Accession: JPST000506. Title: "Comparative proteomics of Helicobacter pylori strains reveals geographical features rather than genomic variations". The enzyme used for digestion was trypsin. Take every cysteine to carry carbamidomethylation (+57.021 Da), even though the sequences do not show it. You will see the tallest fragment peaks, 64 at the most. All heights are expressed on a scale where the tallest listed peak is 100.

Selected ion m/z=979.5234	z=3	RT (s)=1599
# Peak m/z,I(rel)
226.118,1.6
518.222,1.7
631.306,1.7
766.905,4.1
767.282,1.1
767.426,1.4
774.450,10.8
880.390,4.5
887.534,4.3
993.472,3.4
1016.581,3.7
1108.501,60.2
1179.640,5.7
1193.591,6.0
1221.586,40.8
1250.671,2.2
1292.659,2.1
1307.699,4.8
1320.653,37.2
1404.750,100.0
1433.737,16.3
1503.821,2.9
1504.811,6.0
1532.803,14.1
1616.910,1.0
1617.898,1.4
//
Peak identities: 226.118: internal-PGA | 518.222: internal-PGAYE | 631.306: internal-PGAYEL | 766.905: b14^2 | 774.450: y6 | 880.390: b8 | 887.534: y7 | 993.472: b9 | 1016.581: y8 | 1108.501: b10 | 1179.640: y9 | 1193.591: a11 | 1221.586: b11 | 1250.671: y10 | 1292.659: a12 | 1307.699: y11 | 1320.653: b12 | 1404.750: y12 | 1433.737: b13 | 1503.821: y13 | 1504.811: a14 | 1532.803: b14 | 1616.910: y14
Likeliest peptide: RHGGDEDLLDIVLVPGAYELPFILER, 50% / RHGGDEDLLDLVLVPGAYELPFILER, 50%
Measured neutral mass: 2935.548 Da